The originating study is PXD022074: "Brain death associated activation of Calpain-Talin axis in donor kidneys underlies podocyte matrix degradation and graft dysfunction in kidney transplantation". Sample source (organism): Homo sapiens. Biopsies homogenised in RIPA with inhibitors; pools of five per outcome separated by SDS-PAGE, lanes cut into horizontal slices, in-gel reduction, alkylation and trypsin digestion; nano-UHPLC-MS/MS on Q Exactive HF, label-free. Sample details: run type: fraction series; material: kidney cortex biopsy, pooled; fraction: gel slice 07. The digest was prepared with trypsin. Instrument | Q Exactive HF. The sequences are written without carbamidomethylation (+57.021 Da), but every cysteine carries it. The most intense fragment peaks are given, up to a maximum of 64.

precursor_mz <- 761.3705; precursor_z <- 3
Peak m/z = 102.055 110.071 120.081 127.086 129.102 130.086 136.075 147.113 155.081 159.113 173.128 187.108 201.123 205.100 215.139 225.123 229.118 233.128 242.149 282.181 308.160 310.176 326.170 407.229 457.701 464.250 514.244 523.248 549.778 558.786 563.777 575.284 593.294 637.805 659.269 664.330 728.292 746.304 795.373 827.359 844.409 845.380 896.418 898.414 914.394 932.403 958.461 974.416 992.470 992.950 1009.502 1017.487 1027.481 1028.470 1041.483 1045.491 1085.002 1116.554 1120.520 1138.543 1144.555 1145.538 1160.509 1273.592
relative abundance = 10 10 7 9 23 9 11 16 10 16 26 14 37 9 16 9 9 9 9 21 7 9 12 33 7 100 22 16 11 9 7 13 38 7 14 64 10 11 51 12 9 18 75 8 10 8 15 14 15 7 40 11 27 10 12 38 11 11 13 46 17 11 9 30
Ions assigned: immonium E at 102.06 | internal GP-CO at 127.09 | y1-H2O at 129.10 | y1-NH3 at 130.09 | immonium Y at 136.08 | y1 at 147.11 | internal GP at 155.08 | internal SV-CO at 159.11 | a2 at 173.13 | internal SV at 187.11 | b2 at 201.12 | internal LT at 215.14 | internal VE at 229.12 | b3-H2O at 282.18 | y2 at 310.18 | y3 at 407.23 | y4 at 464.25 | b10-H2O++ at 514.24 | b10++ at 523.25 | b11-H2O++ at 563.78 | y5-H2O at 575.28 | y5 at 593.29 | y6 at 664.33 | y7 at 795.37 | b8 at 844.41 | y8 at 896.42 | b9 at 958.46 | y9-NH3 at 992.47 | y9 at 1009.50 | b10-H2O at 1027.48 | b10-NH3 at 1028.47 | b10 at 1045.49 | y20++ at 1085.00 | y10 at 1138.54 | b11 at 1144.56 | b12 at 1273.59
Plausible peptides:
  LSVSGRDENSVELTMAEGPYK: 99%
Cleavages seen: 15 of 20
Protein match: Neutral alpha-glucosidase AB (GANAB, Q14697)
Position in protein: 128-148
Stretches of unproven order: V3-E8